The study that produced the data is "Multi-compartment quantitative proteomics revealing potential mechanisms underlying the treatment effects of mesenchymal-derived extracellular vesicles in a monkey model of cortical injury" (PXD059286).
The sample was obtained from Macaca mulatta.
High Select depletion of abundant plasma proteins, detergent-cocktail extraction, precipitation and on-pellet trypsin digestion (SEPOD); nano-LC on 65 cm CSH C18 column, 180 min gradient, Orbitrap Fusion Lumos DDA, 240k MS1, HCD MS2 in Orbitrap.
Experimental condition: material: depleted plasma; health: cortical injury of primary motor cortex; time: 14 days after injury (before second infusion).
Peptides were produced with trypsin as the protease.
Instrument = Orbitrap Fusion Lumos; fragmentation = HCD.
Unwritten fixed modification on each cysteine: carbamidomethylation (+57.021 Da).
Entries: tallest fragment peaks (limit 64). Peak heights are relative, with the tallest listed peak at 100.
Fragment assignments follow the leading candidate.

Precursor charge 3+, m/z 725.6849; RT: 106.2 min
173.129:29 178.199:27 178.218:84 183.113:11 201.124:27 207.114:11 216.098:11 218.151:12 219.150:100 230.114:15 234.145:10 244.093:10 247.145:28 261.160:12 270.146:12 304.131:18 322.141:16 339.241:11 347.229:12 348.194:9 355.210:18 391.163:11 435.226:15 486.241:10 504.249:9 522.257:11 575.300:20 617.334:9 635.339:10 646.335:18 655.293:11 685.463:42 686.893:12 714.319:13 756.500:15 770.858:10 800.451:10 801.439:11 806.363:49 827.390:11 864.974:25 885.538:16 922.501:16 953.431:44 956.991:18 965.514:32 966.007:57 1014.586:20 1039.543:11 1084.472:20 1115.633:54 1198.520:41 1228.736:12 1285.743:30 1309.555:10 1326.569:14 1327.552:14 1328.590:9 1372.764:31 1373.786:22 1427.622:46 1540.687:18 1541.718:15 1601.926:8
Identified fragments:
806.36 y(7)
1427.62 y(12)
953.43 y(8)
1198.52 y(10)
173.13 a(2)
201.12 b(2)
575.30 y(5)
1084.47 y(9)
646.34 y(6)
304.13 int. SSF-H2O
1540.69 y(13)
355.21 y(3)
322.14 int. SSF
435.23 int. SSFI
1326.57 y(11)
714.32 y(12) 2+
270.15 b(3)-H2O
218.15 y(2)
183.11 b(2)-H2O
522.26 b(5)
827.39 y(14) 2+
770.86 y(13) 2+
1309.56 y(11)-NH3
635.34 b(6)
348.19 int. SFI
504.25 b(5)-H2O
617.33 b(6)-H2O
Proposed peptides: {"LSSSFIITQNMFCAGYHAK": "high, 99%"}
Share of listed intensity explained: 38%
Bonds covered: 13 of 18
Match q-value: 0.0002
Observed mass: 2174.033 Da
Probably mixed in: VFSNGADLSGITEEAPLKLSK, 3+, precursor 726.06. Ions: y(2) 234.15, b(2) 247.15, y(3) 347.23, y(6) 685.46, y(7) 756.50, y(8) 885.54, y(9) 1014.59, y(10) 1115.63, y(12) 1285.74, y(13) 1372.76